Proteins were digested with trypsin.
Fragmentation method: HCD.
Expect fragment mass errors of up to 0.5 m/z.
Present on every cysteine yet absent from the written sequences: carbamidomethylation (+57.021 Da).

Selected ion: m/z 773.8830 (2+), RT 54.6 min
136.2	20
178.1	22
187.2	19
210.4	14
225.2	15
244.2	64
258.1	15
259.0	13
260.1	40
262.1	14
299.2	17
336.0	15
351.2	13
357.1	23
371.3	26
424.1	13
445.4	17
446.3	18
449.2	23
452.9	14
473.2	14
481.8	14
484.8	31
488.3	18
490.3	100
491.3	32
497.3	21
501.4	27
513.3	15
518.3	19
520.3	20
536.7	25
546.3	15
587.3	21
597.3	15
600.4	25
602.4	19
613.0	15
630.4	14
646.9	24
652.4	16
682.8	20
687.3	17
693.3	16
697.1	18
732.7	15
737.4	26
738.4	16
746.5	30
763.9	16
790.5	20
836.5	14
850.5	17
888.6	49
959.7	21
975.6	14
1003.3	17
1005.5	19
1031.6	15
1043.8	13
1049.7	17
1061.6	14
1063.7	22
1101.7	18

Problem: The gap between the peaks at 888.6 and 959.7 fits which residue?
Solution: Peak-to-peak difference 71.1; matches alanine (A), residue mass 71.0.

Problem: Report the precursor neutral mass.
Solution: It comes to 1545.751 Da, via (m/z − 1.00728) × 2.

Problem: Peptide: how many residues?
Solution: It has 15 residues.

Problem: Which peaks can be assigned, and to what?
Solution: 262.1 (y2+ +DK), 490.3 (y4+ +PM), 888.6 (y8+), 959.7 (y9+ +A), 1101.7 (y11+ +AA), 299.2 (b3+ +IGQ), 446.3 (b4+ +M(ox)), 244.2 (y2-H2O+), 602.4 (y5-NH3+), 491.3 (y4+ M+1)

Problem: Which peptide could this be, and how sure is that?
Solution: IGQM(ox)AAAGVIEPMDK
Estimated confidence: 0.99